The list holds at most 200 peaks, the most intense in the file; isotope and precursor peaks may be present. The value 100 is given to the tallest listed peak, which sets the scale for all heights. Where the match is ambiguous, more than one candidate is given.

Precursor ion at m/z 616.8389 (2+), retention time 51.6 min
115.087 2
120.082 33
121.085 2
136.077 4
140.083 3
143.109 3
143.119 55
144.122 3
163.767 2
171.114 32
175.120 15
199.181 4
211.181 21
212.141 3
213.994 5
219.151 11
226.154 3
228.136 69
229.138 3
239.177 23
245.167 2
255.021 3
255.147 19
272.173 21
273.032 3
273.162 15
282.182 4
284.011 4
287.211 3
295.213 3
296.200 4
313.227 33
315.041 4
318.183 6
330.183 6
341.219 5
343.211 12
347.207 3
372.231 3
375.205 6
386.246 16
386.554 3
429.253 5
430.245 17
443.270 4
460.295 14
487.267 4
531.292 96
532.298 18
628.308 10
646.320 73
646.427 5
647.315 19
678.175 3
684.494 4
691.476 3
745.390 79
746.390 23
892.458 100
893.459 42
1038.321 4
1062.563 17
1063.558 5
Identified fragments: 175.120 is y(1); 272.173 is y(2); 343.211 is y(3); 430.245 is y(4); 531.292 is y(5); 646.320 is y(6); 745.390 is y(7); 892.458 is y(8); 1062.563 is y(10); 171.114 is b(2); 228.136 is b(3); 341.219 is b(4); 255.147 is y(2)-NH3; 628.308 is y(6)-H2O; 143.119 is a(2); 313.227 is a(4); 318.183 is GLF internal; 120.082 is Imm-F; 121.085 is Imm-F M+1; 144.122 is a(2) M+1; 229.138 is b(3) M+1; 532.298 is y(5) M+1; 746.390 is y(7) M+1; 893.459 is y(8) M+1; 1063.558 is y(10) M+1
Top hit: GLGLFVN[Deamidated]TSAPR, 0.99
Calculated monoisotopic mass: 1231.6561 Da; Mass error: +5.8 ppm; Backbone bonds with an ion: 10 of 11; Protein: Intercellular adhesion molecule 3 (ICAM3, P32942); Protein's organism: Homo sapiens; Residues whose order the peaks leave open: G1-L2

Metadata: Sample: Homo sapiens. MS/MS fragmentation: HCD.